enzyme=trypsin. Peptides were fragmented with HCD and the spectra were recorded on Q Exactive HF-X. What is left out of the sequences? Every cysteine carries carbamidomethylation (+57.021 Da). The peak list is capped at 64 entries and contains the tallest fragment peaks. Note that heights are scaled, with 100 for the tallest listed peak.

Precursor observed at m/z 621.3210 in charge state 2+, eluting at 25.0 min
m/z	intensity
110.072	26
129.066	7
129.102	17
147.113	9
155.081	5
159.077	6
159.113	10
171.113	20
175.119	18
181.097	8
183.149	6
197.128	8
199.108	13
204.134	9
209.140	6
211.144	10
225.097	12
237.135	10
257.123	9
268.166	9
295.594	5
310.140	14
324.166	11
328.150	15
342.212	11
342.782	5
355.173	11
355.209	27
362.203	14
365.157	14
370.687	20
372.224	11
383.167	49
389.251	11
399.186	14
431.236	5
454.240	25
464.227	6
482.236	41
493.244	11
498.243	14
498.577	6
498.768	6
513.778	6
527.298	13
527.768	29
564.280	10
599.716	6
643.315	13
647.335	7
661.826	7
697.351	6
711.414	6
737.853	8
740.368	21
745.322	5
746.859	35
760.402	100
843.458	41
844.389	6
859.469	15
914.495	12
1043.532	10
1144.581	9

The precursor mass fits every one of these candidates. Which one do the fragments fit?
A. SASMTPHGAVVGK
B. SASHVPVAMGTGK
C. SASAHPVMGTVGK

Choice B (SASHVPVAMGTGK).

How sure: almost certain, 99%
Assignments: 110.072 = imm H; 129.102 = y1-H2O; 147.113 = y1; 159.077 = b2; 204.134 = y2; 268.166 = internal PVA; 324.166 = internal SHV; 355.173 = a4; 362.203 = y4; 365.157 = b4-H2O; 383.167 = b4; 454.240 = a5; 464.227 = b5-H2O; 482.236 = b5; 493.244 = y5; 498.768 = y10++; 564.280 = y6; 760.402 = y8; 859.469 = y9